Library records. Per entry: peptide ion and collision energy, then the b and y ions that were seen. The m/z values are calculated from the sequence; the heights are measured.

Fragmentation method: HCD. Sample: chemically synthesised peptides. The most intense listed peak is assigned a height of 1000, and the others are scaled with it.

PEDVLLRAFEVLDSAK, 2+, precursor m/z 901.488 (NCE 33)
147.113|648 (y1)
218.150|449 (y2)
227.103|201 (b2)
305.182|1000 (y3)
342.130|427 (b3)
420.209|624 (y4)
441.198|172 (b4)
533.293|373 (y5)
585.811|444 (b10++)
632.361|144 (y6)
635.346|322 (b11++)
730.927|488 (y13++)
749.401|350 (b13++)
788.441|240 (y14++)
1170.615|579 (b10)
1269.684|312 (b11)
1382.768|187 (b12)
1497.795|487 (b13)

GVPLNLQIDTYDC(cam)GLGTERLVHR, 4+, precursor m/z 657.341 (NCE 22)
157.097|160 (b2)
175.119|14 (y1)
254.150|27 (b3)
367.234|18 (b4)
433.231|47 (y11+++)
455.764|14 (y7++)
471.574|94 (y12+++)
481.277|33 (b5)
484.275|122 (y8++)
525.928|158 (y13+++)
540.817|39 (y9++)
559.611|84 (y14+++)
569.328|227 (y10++)
594.361|66 (b6)
597.953|59 (y15+++)
635.648|84 (y16+++)
649.343|406 (y11++)
678.334|63 (y17+++)
706.857|787 (y12++)
716.029|36 (y18+++)
722.420|88 (b7)
754.043|43 (y19+++)
788.388|361 (y13++)
791.737|21 (y20+++)
818.081|77 (b22+++)
824.088|1000 (y21+++)
835.504|28 (b8)
838.912|293 (y14++)
896.426|368 (y15++)
950.531|23 (b9)
952.968|144 (y16++)
1016.997|29 (y17++)
1051.578|31 (b10)

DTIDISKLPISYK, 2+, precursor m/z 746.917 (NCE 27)
147.113|215 (y1)
217.082|431 (b2)
310.176|233 (y2)
330.166|160 (b3)
397.208|380 (y3)
445.193|958 (b4)
468.282|32 (y8++)
510.292|34 (y4)
524.824|140 (y9++)
558.277|213 (b5)
582.337|299 (y10++)
607.345|797 (y5)
638.879|497 (y11++)
645.309|106 (b6)
689.403|312 (y12++)
720.429|439 (y6)
773.404|58 (b7)
848.524|286 (y7)
886.488|313 (b8)
935.556|1000 (y8)
983.541|26 (b9)
1048.640|306 (y9)
1096.625|110 (b10)
1163.667|530 (y10)
1183.657|81 (b11)
1276.751|65 (y11)
1346.720|44 (b12)

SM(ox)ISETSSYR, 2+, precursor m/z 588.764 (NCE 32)
175.119|58 (y1)
235.075|814 (b2)
338.182|19 (y2)
348.159|90 (b3)
425.214|31 (y3)
435.191|22 (b4)
512.246|89 (y4)
613.294|264 (y5)
742.337|242 (y6)
829.369|1000 (y7)
942.453|898 (y8)

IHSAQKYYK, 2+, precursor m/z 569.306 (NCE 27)
147.113|153 (y1)
251.150|660 (b2)
338.182|100 (b3)
473.239|68 (y3)
512.764|728 (y8++)
537.278|97 (b5)
800.430|84 (y6)
887.462|1000 (y7)
991.500|91 (b8)